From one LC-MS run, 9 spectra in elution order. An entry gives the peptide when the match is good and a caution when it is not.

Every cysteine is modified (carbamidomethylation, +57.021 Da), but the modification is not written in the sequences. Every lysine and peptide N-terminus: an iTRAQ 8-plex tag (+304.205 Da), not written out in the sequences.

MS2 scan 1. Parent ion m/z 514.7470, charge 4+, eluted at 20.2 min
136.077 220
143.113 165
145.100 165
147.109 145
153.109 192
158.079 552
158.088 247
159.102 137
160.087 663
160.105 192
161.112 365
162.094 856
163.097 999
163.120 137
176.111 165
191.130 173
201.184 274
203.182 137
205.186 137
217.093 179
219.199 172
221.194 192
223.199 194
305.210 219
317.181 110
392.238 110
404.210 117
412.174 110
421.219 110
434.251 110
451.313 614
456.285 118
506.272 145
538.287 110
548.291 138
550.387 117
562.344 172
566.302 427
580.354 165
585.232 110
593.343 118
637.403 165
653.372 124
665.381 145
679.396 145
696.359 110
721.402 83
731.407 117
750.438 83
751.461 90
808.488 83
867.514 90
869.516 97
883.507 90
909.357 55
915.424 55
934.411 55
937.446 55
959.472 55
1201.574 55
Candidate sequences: no reliable match

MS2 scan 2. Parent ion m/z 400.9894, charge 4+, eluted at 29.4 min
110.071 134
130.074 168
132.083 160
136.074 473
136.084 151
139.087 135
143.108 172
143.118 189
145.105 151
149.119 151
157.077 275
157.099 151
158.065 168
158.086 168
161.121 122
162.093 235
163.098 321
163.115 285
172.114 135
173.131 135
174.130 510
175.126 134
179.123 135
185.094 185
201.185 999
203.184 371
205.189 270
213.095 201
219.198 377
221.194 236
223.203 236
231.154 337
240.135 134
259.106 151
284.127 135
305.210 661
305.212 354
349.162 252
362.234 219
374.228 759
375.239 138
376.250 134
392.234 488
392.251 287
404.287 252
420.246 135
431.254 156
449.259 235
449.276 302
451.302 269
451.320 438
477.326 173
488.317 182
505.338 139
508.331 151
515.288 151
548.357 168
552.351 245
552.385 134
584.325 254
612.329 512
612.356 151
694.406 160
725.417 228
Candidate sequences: not identified

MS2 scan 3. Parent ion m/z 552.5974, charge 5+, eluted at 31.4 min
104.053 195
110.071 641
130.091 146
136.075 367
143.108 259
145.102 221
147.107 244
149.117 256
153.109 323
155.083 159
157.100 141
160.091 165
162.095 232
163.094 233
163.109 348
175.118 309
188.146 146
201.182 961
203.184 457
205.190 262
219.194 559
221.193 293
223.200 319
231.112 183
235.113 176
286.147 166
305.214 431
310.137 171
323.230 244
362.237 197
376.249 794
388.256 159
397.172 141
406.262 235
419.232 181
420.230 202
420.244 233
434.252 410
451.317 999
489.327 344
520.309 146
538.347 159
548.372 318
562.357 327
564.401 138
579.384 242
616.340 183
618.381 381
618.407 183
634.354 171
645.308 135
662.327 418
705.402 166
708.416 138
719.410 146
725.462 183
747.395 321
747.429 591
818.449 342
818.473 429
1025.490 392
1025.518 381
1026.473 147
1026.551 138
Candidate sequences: unknown

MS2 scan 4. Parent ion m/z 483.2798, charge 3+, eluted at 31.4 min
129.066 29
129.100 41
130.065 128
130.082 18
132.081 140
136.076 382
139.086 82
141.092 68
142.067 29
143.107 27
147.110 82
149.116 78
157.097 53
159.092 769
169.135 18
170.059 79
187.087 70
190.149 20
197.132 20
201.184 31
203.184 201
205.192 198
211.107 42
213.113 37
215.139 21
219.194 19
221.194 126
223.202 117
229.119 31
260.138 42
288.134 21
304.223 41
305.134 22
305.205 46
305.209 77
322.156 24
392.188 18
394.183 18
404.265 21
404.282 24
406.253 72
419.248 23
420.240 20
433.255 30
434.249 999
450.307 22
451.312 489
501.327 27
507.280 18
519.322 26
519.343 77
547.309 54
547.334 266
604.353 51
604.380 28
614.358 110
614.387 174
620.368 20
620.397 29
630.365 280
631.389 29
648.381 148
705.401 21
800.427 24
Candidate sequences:
* EIASEYK (65%)
Annotated peaks:
434.25	b1+
451.31	y1+
136.08	Y immonium
547.33	b2+
614.39	y2+
305.21	whole tag
519.34	a2+
406.25	a1+
705.40	b4+

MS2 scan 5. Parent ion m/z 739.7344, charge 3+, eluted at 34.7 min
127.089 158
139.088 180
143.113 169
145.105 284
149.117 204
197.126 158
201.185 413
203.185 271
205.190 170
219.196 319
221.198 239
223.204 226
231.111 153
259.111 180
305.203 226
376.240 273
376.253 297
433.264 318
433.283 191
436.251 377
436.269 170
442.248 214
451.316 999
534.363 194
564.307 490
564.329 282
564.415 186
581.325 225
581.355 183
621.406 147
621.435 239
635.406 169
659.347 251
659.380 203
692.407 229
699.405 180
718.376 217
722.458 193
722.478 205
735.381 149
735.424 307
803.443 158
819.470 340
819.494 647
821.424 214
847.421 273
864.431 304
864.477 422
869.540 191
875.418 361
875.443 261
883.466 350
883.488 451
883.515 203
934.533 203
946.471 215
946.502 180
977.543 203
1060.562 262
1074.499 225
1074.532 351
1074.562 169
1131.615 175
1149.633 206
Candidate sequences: none found

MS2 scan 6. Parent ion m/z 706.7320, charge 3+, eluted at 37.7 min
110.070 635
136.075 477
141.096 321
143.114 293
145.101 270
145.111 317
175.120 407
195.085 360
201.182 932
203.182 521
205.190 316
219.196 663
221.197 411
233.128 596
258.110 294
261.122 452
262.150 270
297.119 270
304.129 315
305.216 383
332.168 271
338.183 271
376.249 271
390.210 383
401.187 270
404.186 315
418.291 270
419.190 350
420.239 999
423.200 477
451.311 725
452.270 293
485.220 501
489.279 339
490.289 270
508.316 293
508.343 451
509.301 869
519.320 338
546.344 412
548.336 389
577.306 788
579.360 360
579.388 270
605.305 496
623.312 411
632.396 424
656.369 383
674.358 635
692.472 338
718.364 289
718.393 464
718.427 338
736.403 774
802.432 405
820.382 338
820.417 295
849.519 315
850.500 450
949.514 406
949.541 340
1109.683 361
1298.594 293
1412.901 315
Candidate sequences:
* LQSGTTGVCAFIAGK (50%)
Annotated peaks:
451.31	y1+
508.34	y2+
949.51	b7+
692.47	y4+
418.29	b1+
579.39	y3+

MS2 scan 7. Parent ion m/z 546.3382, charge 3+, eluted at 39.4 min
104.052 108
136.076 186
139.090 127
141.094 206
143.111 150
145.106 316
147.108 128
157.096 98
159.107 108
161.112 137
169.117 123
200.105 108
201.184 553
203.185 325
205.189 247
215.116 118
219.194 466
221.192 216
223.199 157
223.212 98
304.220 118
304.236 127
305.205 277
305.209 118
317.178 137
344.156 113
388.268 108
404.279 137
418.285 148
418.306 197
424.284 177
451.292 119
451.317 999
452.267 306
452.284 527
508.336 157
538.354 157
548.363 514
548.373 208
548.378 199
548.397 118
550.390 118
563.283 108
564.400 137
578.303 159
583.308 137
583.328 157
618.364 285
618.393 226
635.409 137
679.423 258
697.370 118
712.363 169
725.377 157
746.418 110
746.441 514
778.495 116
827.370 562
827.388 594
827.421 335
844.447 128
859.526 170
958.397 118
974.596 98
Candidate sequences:
* LEAQLVDLK (80%)
Annotated peaks:
451.32	y1+
746.44	b4+
679.42	y3+
859.53	b5+
564.40	y2+
305.21	whole tag
778.50	y4+

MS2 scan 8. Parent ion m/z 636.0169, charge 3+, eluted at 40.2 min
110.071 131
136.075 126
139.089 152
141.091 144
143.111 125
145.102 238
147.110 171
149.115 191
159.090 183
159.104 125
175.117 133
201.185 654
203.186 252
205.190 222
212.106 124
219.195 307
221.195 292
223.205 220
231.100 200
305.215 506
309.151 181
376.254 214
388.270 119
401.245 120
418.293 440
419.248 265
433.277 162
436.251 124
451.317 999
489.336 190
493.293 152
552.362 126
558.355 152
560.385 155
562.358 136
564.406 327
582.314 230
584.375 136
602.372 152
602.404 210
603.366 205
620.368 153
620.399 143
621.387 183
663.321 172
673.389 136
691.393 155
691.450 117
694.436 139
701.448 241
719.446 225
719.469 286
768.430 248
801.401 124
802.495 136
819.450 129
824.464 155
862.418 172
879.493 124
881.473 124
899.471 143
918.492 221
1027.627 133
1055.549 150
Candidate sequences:
* TSFQMAGEWLK (60%)
Annotated peaks:
451.32	y1+
305.22	whole tag
564.41	y2+
768.43	b4+
159.09	W immonium
493.29	b2+
899.47	b5+

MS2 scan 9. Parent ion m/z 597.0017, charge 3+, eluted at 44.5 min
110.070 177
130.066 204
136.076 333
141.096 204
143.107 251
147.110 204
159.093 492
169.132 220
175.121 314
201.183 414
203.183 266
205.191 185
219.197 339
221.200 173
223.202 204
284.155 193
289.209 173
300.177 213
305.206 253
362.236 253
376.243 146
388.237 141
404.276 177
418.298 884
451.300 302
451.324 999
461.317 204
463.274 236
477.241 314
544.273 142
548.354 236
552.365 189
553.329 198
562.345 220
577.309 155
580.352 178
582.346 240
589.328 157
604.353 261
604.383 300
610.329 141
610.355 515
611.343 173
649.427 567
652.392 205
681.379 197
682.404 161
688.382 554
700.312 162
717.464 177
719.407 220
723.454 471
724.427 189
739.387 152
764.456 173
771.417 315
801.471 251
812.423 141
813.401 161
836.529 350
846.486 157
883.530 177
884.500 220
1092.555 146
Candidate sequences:
* LWIEFESEK (60%)
Annotated peaks:
451.32	y1+
418.30	b1+
159.09	W immonium
604.38	b2+
562.35	y2-H2O+
580.35	y2+
717.46	b3+
846.49	b4+

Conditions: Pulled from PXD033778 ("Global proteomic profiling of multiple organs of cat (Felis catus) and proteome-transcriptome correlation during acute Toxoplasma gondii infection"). The sample originates from Felis catus. Recorded for this sample: time: 7 days post-infection. The digestion used trypsin. Spectrometer: TripleTOF 5600.